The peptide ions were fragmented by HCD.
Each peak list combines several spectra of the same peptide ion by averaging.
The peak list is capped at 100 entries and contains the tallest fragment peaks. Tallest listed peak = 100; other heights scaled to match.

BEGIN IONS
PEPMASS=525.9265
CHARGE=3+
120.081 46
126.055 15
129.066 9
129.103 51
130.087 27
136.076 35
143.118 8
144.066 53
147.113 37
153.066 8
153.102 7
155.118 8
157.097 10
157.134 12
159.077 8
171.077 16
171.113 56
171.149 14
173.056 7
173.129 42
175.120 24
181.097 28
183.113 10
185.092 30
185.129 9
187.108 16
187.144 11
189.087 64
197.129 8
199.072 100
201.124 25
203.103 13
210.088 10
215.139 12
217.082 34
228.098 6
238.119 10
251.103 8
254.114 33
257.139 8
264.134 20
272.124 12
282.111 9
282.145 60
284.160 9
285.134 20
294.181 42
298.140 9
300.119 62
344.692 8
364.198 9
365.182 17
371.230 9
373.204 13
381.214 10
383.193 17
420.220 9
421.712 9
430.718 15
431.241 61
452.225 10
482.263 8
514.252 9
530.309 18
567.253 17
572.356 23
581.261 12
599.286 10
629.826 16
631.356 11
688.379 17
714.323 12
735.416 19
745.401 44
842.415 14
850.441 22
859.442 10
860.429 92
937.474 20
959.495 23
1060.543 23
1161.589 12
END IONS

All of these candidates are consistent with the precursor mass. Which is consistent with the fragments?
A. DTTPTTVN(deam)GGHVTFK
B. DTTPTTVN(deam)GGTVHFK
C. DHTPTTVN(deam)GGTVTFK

B

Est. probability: 99%
Matched peaks:
m/z 120.081: imm. F
m/z 129.103: y1-H2O
m/z 130.087: y1-NH3
m/z 147.113: y1
m/z 159.077: int GT
m/z 173.056: int N(deam)G
m/z 173.129: int TV-CO
m/z 183.113: int TV-H2O
m/z 185.092: int TT-H2O
m/z 189.087: a2
m/z 199.072: b2-H2O
m/z 201.124: int TV
m/z 203.103: int TT
m/z 217.082: b2
m/z 257.139: int HF-CO
m/z 272.124: int VN(deam)G
m/z 285.134: int HF
m/z 294.181: y2
m/z 300.119: b3-H2O
m/z 344.692: y6^2+
m/z 364.198: y7-H2O^2+
m/z 373.204: y7^2+
m/z 420.220: y12^3+
m/z 421.712: y8-H2O^2+
m/z 430.718: y8^2+
m/z 431.241: y3
m/z 514.252: int PTTVN(deam)
m/z 530.309: y4
m/z 629.826: y12^2+
m/z 631.356: y5
m/z 688.379: y6
m/z 745.401: y7
m/z 842.415: y8-H2O
m/z 860.429: y8
m/z 959.495: y9
m/z 1060.543: y10
m/z 1161.589: y11